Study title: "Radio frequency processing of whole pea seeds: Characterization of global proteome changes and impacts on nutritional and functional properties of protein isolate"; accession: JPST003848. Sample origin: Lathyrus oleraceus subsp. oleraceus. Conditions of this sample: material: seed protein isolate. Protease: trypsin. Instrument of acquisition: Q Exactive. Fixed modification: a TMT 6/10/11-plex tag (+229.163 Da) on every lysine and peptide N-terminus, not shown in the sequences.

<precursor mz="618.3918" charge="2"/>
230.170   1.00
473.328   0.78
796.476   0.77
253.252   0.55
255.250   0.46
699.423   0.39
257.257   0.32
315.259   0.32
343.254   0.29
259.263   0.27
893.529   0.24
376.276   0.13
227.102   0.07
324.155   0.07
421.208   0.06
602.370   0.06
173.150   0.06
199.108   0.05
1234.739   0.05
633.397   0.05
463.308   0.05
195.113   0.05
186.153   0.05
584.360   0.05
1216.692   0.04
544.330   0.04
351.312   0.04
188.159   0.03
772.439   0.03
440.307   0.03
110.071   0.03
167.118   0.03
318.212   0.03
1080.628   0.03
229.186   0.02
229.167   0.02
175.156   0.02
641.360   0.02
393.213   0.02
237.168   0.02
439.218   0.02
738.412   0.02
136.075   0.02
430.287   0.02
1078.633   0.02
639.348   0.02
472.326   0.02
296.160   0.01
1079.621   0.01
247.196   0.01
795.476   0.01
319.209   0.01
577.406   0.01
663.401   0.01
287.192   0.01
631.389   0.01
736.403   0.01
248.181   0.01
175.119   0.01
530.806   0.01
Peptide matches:
1) LPPPEPK: almost certain, 98%
Modified residues: only the fixed ones; Molecular formula: C53[13C]8H100N10[15N]2O14; Calculated monoisotopic mass: 1234.7691 Da; Precursor mass error: -0.0 ppm; Explained intensity: 63%; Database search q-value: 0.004; Residues the ladder does not order: none
Matched peaks:
mz,ion
167.118,internal PP-CO
195.113,internal PP
199.108,internal PE-CO
227.102,internal PE
230.170,cleaved tag
315.259,a1
324.155,internal PPE
343.254,b1
376.276,y1
421.208,internal PPPE
440.307,b2
473.328,y2
584.360,y3-H2O
602.370,y3
699.423,y4
796.476,y5
893.529,y6